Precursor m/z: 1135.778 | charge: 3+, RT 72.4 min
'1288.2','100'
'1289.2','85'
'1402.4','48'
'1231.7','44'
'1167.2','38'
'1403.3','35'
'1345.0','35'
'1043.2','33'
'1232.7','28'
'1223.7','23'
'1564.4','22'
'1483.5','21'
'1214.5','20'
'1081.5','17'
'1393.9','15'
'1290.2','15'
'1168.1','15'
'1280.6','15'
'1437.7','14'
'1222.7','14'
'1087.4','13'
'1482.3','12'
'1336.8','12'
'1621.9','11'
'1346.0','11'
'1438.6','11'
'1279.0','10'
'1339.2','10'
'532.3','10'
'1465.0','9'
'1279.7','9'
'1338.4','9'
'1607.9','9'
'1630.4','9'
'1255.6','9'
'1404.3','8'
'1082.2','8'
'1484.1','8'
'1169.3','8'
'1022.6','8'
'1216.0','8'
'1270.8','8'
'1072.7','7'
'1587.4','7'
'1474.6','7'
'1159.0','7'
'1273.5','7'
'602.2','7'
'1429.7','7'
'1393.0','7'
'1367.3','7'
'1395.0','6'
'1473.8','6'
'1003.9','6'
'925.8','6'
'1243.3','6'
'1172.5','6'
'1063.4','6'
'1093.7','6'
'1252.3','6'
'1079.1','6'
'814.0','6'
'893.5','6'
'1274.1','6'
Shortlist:
#1 YDYC(+57.02)DILEC(+57.02)EEEC(+57.02)MHC(+57.02)SGENYDGKISK as its M+1 isotope (tentative)
#2 YDYC(+57.02)DILEC(+57.02)EEEC(+57.02)MHC(+57.02)SGEN(+0.98)YDGKISK (speculative)
Measured neutral mass: 3404.312 Da (M+1 peak)
Fragment ions for the leading candidate:
532.3  y5
602.2  b4
893.5  y15 2+
1022.6  y17 2+
1043.2  y25 3+
1072.7  b8
1087.4  y18 2+
1167.2  y19 2+
1214.5  b9-H2O
1231.7  y20 2+
1279.0  y21-H2O 2+
1288.2  y21 2+
1345.0  y22 2+
1393.0  y23-H2O 2+
1402.4  y23 2+
1482.3  y24 2+

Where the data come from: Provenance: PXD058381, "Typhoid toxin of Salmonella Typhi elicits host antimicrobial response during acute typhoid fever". Species sampled: Homo sapiens. Experimental condition: material: blood plasma, immunodepleted of 14 abundant proteins. Protease: trypsin. Peptides were fragmented with CID and the spectra were recorded on LTQ Orbitrap Elite. MS2 resolution: low (0.5 m/z tolerance).